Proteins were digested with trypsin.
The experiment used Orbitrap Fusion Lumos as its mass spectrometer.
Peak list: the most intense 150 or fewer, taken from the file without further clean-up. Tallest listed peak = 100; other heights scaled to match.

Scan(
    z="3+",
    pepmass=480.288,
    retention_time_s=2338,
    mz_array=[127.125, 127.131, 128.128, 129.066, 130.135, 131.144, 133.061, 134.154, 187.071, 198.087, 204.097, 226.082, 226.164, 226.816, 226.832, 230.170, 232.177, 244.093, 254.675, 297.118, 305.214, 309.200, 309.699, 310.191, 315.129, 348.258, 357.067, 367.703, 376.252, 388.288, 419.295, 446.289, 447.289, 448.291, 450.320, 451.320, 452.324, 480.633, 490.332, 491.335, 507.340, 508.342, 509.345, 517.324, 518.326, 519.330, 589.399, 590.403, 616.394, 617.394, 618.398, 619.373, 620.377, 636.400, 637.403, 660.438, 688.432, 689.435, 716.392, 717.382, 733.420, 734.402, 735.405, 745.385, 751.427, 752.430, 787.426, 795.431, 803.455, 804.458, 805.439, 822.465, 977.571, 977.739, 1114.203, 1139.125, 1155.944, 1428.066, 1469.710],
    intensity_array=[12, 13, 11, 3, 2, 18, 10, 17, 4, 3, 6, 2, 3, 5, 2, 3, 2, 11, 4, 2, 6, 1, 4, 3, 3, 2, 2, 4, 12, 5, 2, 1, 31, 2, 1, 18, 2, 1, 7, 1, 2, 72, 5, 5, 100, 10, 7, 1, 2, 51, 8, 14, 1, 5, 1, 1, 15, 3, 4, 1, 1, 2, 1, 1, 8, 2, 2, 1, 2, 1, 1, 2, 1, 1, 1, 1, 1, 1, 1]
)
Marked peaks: 451.320 y1, 226.164 y1++, 508.342 y2, 254.675 y2++, 636.400 y3, 751.427 y4, 822.465 y5, 376.252 b1, 447.289 b2, 518.326 b3, 617.394 b4, 688.432 b5, 803.455 b6, 619.373 y3-NH3, 310.191 y3-NH3++, 733.420 y4-H2O, 734.402 y4-NH3, 367.703 y4-NH3++, 805.439 y5-NH3, 348.258 a1, 419.295 a2, 490.332 a3, 589.399 a4, 660.438 a5, 187.071 int. AN[+0.9840], 244.093 int. N[+0.9840]Q, 315.129 int. AN[+0.9840]Q, 305.214 intact tag, 127.125 reporter, 127.131 reporter, 128.128 reporter, 130.135 reporter, 131.144 reporter, 134.154 reporter, 448.291 b2 iso1, 452.324 y1 iso1, 491.335 a3 iso1, 509.345 y2 iso1, 519.330 b3 iso1, 590.403 a4 iso1, 618.398 b4 iso1, 620.377 y3-NH3 iso1, 637.403 y3 iso1, 689.435 b5 iso1, 735.405 y4-NH3 iso1, 752.430 y4 iso1, 804.458 b6 iso1
Top hit: [+304.2071]-AAAVAN[+0.9840]QGK[+304.2071]
Estimated confidence: high, 99%
Mods: a TMTpro tag on the N-terminus, deamidation on N6 and a TMTpro tag on K9 | Elemental formula: C50[13C]14H109N13[15N]4O19 | Calculated mass: 1437.8437 Da | Backbone bonds with an ion: 8 of 8 | Order taken from the database: none